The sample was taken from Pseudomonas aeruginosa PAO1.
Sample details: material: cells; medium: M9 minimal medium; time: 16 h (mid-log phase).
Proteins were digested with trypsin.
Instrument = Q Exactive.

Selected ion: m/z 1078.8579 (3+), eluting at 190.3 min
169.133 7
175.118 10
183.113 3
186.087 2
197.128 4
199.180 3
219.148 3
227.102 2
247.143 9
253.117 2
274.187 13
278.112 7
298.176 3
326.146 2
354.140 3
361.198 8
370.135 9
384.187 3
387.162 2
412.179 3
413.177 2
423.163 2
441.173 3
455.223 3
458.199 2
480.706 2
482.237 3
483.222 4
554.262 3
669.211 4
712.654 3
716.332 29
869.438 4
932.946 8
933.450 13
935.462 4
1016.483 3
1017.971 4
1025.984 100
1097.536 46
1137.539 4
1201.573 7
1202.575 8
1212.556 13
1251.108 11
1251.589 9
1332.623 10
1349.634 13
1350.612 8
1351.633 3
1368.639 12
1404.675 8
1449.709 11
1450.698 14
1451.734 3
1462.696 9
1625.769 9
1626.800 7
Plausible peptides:
#1 LSGGNAAYVEELYELYLHDPNAVPEEWR, 90%
Modifications: none
Chemical formula: C147H212N36O47
Calculated monoisotopic mass: 3233.5306 Da
Matched intensity: 40%
Bond coverage: 11 of 27
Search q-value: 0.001
Protein's organism: Pseudomonas aeruginosa
Specificity: one end was not made by the enzyme
Peak annotations:
mz,ion
1097.536,y9
716.332,y5
1212.556,y10
1349.634,y11
1251.108,y20 2+
175.118,y1
1332.623,y21 2+
1625.769,y13
1462.696,y12
1251.589,b23-NH3 2+
361.198,y2
1350.612,b13-NH3
1201.573,y19 2+
483.222,b6-NH3
554.262,b7-NH3
412.179,b5-NH3
482.237,b6-H2O
183.113,b2-H2O